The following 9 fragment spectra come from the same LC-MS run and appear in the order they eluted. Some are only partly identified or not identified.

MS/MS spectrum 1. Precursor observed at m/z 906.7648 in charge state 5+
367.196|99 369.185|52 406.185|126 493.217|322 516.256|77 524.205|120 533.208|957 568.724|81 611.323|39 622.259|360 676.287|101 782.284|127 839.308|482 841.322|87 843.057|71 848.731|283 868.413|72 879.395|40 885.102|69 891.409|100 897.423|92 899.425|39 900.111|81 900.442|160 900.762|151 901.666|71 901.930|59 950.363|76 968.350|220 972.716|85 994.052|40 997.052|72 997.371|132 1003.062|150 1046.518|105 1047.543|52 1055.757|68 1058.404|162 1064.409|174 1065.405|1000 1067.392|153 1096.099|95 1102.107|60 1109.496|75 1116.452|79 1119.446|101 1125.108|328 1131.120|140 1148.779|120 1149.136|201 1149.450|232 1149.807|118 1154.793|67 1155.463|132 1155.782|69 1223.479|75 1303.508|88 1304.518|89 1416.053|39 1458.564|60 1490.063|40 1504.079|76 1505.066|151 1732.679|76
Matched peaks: 406.19: y3 +AC[Carbamidomethyl]R; 493.22: y4 +S; 622.26: y5 +E; 782.28: y6 +C[Carbamidomethyl]; 839.31: y7 +G; 968.35: y8 +E; 1065.41: y9 +P; 533.21: y9++; 568.72: y10++ +A; 1223.48: y11 +S; 1155.78: b30+++; 1303.51: b34+++; 524.21: y9-H2O++
Shortlist: {"[Carbamyl]-PDFC[Carbamidomethyl]PFQC[Carbamidomethyl]PAHSHYELC[Carbamidomethyl]GDSC[Carbamidomethyl]PGSC[Carbamidomethyl]PSLSAPEGC[Carbamidomethyl]ESAC[Carbamidomethyl]R": "uncertain, 60%", "another sequence or form": "uncertain, 40%"}

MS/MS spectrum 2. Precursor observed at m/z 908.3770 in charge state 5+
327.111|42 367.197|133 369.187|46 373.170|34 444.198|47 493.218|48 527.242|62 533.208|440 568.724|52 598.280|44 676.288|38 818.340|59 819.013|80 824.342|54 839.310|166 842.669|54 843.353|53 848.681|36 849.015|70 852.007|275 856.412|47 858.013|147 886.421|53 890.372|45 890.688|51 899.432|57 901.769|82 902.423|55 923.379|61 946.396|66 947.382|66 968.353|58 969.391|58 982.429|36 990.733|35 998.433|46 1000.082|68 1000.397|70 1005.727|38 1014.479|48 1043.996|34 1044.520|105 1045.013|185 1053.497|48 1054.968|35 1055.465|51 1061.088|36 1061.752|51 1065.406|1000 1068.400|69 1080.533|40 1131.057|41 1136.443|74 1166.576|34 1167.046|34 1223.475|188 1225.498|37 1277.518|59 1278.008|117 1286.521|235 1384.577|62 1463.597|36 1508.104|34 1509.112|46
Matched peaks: 493.22: y4; 839.31: y7 +GC[Carbamidomethyl]E; 968.35: y8 +E; 1065.41: y9 +P; 533.21: y9++; 1136.44: y10 +A; 568.72: y10++; 1223.48: y11 +S; 998.43: b16++
Shortlist: {"[Carbamyl]-PDFC[Carbamidomethyl]PLQC[Carbamidomethyl]PAHSHYELC[Carbamidomethyl]GDSC[Carbamidomethyl]PVSC[Carbamidomethyl]PSLSAPEGC[Carbamidomethyl]ESAC[Carbamidomethyl]R": "uncertain, 60%", "another sequence or form": "uncertain, 40%"}

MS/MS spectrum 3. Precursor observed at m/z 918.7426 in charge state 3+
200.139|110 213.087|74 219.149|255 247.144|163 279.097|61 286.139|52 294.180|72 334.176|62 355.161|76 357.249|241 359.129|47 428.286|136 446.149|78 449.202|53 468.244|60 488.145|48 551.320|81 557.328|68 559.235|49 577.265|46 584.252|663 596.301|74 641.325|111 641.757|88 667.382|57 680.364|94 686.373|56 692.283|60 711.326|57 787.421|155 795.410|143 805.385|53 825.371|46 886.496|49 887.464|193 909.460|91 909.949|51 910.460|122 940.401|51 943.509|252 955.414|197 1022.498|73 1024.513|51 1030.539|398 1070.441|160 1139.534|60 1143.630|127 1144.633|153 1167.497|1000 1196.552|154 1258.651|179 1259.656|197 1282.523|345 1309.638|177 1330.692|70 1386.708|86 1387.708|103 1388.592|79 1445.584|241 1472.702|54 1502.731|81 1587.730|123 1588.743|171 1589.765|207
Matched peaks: 294.18: y2 +FK; 551.32: y5 +SGL; 680.36: y6 +E; 955.41: y8 +C[Carbamidomethyl]D; 1070.44: y9 +D; 1167.50: y10 +P; 584.25: y10++; 1282.52: y11 +D; 641.76: y11++; 1445.58: y12 +Y; 200.14: b2 +AK; 667.38: b7; 910.46: b9 +QN[Deamidated]; 1024.51: b10 +N; 1139.53: b11 +D; 1196.55: b12 +G; 1309.64: b13 +L; 1472.70: b14 +Y; 1587.73: b15 +D; 213.09: int DP; 279.10: int YD; 286.14: int DGL; 334.18: int GLY; 355.16: int PEGA; 449.20: int DGLY; 468.24: int PEGAL; 488.15: int DPDC[Carbamidomethyl]; 596.30: int PEGALQ; 1588.74: b15 13C
Shortlist: {"AKPEGALQN[Deamidated]NDGLYDPDC[Carbamidomethyl]DESGLFK": "favoured, 65%", "AKPEGALQ[Deamidated]NNDGLYDPDC[Carbamidomethyl]DESGLFK": "outside chance, 30%"}
The peaks do not settle the modification site.
Protein match: Epithelial cell adhesion molecule (EPCAM, P16422)

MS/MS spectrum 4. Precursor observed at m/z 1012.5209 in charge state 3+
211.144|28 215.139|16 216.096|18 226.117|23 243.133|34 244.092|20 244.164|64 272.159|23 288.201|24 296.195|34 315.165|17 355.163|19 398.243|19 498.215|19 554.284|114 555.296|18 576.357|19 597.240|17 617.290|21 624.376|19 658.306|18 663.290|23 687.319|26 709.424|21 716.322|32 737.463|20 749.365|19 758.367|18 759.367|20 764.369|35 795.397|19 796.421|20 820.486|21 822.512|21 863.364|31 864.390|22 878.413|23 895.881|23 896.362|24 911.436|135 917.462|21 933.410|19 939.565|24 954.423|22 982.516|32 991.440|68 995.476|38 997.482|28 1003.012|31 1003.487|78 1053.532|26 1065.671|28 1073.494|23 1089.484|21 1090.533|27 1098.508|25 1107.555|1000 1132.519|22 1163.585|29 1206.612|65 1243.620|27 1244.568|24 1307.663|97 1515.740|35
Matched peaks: 617.29: y5; 764.37: y6 +F; 911.44: y7 +F; 1107.56: y9 +PV; 554.28: y9++; 1206.61: y10 +V; 1307.66: y11 +T; 272.16: b3 +SLA; 663.29: b6 +EDF; 863.36: b8 +AE; 991.44: b9 +Q; 1515.74: b14; 758.37: b14++; 1090.53: y9-NH3; 498.22: b5-H2O; 716.32: b7-H2O; 749.37: b14-H2O++; 244.16: a3; 211.14: int PI; 215.14: int IT; 226.12: int QP; 296.20: int VPV; 315.17: int KDA; 355.16: int EQP
Shortlist: {"SLAEDFAEQPIKDAVITVPVFFNQAER isolated at M+1": "probable, 90%"}
Intensity explained: 67% | Protein match: Hypoxia up-regulated protein 1 (HYOU1, Q9Y4L1)

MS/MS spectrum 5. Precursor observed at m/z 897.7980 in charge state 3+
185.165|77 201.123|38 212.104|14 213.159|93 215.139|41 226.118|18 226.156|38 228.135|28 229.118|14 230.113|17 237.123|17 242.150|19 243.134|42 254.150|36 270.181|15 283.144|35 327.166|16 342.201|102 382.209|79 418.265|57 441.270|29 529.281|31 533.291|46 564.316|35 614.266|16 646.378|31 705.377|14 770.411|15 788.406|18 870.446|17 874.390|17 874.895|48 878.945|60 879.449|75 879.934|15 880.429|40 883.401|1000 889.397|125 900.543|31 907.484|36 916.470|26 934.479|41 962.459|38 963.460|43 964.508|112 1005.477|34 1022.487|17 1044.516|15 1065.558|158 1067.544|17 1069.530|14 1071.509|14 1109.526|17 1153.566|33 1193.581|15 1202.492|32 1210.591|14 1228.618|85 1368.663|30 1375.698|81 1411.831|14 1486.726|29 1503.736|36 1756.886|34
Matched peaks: 418.27: y4; 533.29: y5 +D; 646.38: y6 +L; 907.48: y8 +NF; 964.51: y9 +G; 1065.56: y10 +T; 1228.62: y11 +Y; 1375.70: y12 +F; 1503.74: y13 +Q; 1756.89: y16 +PGV; 878.95: y16++; 213.16: b2 +VL; 342.20: b3 +E; 441.27: b4 +V; 705.38: b6 +YT; 934.48: b8 +TQ; 201.12: y4-NH3++; 1486.73: y13-NH3; 916.47: b8-H2O; 185.17: a2; 254.15: int PGV; 327.17: int TQP; 382.21: int QPGV; 879.45: y16++ 13C
Shortlist: {"VLEVYTTQPGVQFYTGNFLDGTLK isolated at M+1": "probable, 90%"}
Intensity explained: 40% | Protein match: Galactose mutarotase (GALM, Q96C23)

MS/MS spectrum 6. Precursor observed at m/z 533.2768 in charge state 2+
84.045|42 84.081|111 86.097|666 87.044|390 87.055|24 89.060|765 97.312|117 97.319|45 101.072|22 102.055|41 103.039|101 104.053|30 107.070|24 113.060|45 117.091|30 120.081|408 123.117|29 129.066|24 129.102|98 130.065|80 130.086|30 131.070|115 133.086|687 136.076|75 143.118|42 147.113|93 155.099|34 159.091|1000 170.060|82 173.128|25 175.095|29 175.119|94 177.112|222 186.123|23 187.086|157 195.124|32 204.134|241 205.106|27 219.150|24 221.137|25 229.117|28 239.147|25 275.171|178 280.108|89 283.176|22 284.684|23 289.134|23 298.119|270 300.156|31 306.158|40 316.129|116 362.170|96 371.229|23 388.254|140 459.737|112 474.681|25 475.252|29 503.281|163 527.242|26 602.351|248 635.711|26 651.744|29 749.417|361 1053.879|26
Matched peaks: 147.11: y1 +K; 204.13: y2 +G; 275.17: y3 +A; 388.25: y4 +L; 503.28: y5 +D; 602.35: y6 +V; 749.42: y7 +F; 129.10: y1-H2O; 130.09: y1-NH3; 186.12: y2-H2O; 371.23: y4-NH3; 459.74: y8-NH3++; 101.07: int AG-CO; 129.07: int AG; 229.12: int DL; 300.16: int DLA; 362.17: int FVD; 475.25: int FVDL; 84.08: immonium K-NH3; 86.10: immonium L/I; 120.08: immonium F; 159.09: immonium W
Shortlist: {"[Carbamyl]-SWFVDLAGK": "probable, 90%"}
Intensity explained: 50% | Protein match: Golgin subfamily A member 5 (GOLGA5, Q8TBA6)

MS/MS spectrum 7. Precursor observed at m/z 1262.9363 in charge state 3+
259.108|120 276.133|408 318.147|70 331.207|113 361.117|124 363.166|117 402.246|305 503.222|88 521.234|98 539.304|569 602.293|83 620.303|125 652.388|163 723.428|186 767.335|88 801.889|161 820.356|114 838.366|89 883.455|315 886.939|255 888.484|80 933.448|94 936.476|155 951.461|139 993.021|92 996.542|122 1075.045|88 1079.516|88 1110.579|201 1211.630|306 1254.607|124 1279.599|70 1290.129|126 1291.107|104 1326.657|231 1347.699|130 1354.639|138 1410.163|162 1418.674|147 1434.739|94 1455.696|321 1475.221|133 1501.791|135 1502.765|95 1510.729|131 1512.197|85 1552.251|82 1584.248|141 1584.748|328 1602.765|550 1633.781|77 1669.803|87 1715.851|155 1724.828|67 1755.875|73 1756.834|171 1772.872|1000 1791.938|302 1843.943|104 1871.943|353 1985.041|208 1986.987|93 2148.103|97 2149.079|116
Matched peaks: 1326.66: y11; 1455.70: y12 +E; 1602.77: y13 +F; 801.89: y13++; 1715.85: y14 +L; 1772.87: y15 +G; 886.94: y15++; 1871.94: y16 +V; 936.48: y16++; 1985.04: y17 +L; 993.02: y17++; 2148.10: y18 +Y; 1584.25: y27++; 1633.78: y28++ +V; 276.13: b2 +FQ; 363.17: b3 +S; 521.23: b5 +SA; 620.30: b6 +V; 1584.75: y13-H2O; 1755.88: y15-NH3; 259.11: b2-NH3; 503.22: b5-H2O; 602.29: b6-H2O
Shortlist: {"FQSSAVMALQEAC[Carbamidomethyl]ESYLVGLFEDTNLC[Carbamidomethyl]VIHAKR": "uncertain, 60%", "another sequence or form": "uncertain, 40%"}

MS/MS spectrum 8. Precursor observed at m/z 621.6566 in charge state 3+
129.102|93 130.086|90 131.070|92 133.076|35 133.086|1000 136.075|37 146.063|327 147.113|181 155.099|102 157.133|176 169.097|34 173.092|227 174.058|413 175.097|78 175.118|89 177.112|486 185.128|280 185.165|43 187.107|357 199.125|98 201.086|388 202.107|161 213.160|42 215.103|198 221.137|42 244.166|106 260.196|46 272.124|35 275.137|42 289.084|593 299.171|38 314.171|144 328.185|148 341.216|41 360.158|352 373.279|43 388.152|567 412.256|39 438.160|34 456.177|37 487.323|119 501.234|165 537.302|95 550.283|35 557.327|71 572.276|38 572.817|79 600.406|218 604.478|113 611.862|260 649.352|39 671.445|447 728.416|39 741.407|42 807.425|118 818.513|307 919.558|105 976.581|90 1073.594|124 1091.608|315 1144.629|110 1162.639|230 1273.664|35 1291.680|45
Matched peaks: 147.11: y1 +K; 260.20: y2 +L; 373.28: y3 +L; 487.32: y4 +N; 244.17: y4++; 600.41: y5 +L; 671.45: y6 +A; 818.51: y7 +F; 919.56: y8 +T; 976.58: y9 +G; 129.10: y1-H2O; 130.09: y1-NH3; 1073.59: y10-NH3; 537.30: y10-NH3++; 1144.63: y11-NH3; 572.82: y11-NH3++; 1273.66: y12-NH3; 272.12: int AEA; 299.17: int ALN; 314.17: int LAE; 328.19: int DVL; 341.22: int LNL; 412.26: int ALNL
Shortlist: {"[Carbamyl]-MDVLAEANGTFALNLLK": "probable, 90%"}
Intensity explained: 26% | Protein match: Serpin B6 (SERPINB6, P35237)

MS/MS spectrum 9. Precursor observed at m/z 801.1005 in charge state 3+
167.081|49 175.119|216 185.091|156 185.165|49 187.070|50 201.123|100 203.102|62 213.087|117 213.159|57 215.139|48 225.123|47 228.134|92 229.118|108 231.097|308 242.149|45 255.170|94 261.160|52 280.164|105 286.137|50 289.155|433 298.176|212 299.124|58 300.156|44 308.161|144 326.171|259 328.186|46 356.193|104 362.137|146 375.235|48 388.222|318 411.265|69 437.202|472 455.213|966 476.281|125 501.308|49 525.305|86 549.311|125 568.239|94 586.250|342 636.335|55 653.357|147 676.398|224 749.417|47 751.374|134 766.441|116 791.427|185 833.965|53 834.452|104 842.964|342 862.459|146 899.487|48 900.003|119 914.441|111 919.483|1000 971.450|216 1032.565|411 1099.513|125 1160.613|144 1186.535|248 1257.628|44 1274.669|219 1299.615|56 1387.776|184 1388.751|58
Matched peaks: 175.12: y1 +R; 375.24: y3 +SL; 476.28: y4 +T; 676.40: y6 +SL; 791.43: y7 +D; 862.46: y8 +A; 919.48: y9 +G; 1032.57: y10 +L; 1160.61: y11 +Q; 1274.67: y12 +N; 842.96: y16++; 242.15: b2 +QL; 1257.63: y12-NH3; 833.97: y16-H2O++; 834.45: y16-NH3++; 225.12: b2-NH3; 326.17: b3-NH3; 455.21: b4-NH3; 586.25: b5-NH3; 167.08: int PS-H2O; 185.09: int PS; 187.07: int AD; 201.12: int SI; 203.10: int TE-CO; 213.09: int TE-H2O; 215.14: int LT; 228.13: int LN; 231.10: int TE; 280.16: int LPS-H2O; 298.18: int LPS; 356.19: int LNQ; 362.14: int TEM; 525.31: int PSILN; 653.36: int PSILNQ
Shortlist: {"QLTEMLPSILNQLGADSLTSLR isolated at M+1": "probable, 90%"}
Intensity explained: 64% | Protein match: Transcription factor BTF3 (BTF3, P20290)

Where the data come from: The sample was prepared from Homo sapiens. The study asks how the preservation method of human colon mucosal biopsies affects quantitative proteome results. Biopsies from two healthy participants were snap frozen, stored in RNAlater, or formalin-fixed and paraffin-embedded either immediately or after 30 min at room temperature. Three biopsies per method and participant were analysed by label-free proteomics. The sample: material: colon mucosal biopsy (sigmoid colon); clinical group: healthy; treatment: formalin-fixed paraffin-embedded; time: 0 min before stabilization; method: label-free nanoLC-MS/MS, Q Exactive Plus, positive HCD. Protein digestion was performed with trypsin. The spectra were recorded with HCD fragmentation.